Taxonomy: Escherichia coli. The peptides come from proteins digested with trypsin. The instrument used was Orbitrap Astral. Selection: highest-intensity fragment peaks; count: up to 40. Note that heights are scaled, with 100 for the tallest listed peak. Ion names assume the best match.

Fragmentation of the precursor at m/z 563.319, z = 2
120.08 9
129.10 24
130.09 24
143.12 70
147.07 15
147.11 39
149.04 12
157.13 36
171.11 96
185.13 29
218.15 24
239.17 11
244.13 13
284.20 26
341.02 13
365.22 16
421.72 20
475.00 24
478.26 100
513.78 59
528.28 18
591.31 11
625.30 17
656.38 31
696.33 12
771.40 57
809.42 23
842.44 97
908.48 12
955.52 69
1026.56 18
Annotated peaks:
120.08,imm(F)
129.10,y_1-H2O
130.09,y_1-NH3
143.12,a_2
147.11,y_1
157.13,internal AL-CO
171.11,b_2
185.13,internal AL
218.15,y_2
244.13,internal DK
284.20,b_3
365.22,y_3
421.72,y_7++
478.26,y_8++
513.78,y_9++
528.28,y_4
656.38,y_5
771.40,y_6
842.44,y_7
908.48,b_8
955.52,y_8
1026.56,y_9
Candidate: VALADKYFAK (secure, 99%)
Mods: none
Calculated mass: 1124.6230 Da
Intensity explained: 87%
Bonds covered: 9 of 9
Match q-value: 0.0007
Source protein: Small ribosomal subunit protein uS14 (rpsN, P0AG61)
Species: Escherichia coli
Measured neutral mass: 1124.623 Da
Residues the ladder does not order: none